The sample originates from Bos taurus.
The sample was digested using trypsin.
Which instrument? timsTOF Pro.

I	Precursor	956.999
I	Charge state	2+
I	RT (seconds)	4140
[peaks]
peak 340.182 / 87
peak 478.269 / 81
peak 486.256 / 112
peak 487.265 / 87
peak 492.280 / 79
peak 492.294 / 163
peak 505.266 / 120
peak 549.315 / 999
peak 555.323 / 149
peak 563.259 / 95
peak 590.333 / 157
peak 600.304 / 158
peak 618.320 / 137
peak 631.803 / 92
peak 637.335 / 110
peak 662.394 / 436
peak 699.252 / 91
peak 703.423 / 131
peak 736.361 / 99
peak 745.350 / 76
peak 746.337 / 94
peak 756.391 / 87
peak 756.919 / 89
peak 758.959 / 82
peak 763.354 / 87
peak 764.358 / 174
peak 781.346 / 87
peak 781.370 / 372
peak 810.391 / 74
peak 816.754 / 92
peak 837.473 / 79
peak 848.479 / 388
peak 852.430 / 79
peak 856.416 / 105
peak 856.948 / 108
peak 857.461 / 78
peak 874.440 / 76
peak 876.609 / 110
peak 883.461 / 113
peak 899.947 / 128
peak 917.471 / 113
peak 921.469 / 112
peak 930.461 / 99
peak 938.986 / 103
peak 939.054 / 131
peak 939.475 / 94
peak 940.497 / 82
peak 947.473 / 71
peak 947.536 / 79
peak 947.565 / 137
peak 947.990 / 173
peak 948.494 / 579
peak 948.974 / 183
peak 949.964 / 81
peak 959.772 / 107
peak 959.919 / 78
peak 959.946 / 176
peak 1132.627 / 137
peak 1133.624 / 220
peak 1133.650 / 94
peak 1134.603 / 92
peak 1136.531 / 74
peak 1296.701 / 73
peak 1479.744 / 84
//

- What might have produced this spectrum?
  LSTTTNYGQVWIGGFIR
ID confidence: 99%
Competing matches: n/a

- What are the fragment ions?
  y4 = 492.294, y5 = 549.315, y6 = 662.394, y7 = 848.479, y8 = 947.536, y10 = 1132.627, y15²⁺ = 856.948, b6 = 618.320, b7 = 781.370, b5-H2O = 486.256, b6-H2O = 600.304, b7-H2O = 763.354, b7-NH3 = 764.358, p-H2O²⁺ = 947.990, p-NH3²⁺ = 948.494

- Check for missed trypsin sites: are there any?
  Missed sites: 0.

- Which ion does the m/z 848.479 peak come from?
  Peak m/z 848.479 -> y7: the last 7 residues (WIGGFIR), charge 1+.

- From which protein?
  PRG3 protein (PRG3, A4IFU0), residues 144 to 160.

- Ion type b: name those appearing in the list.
  b6 and b7.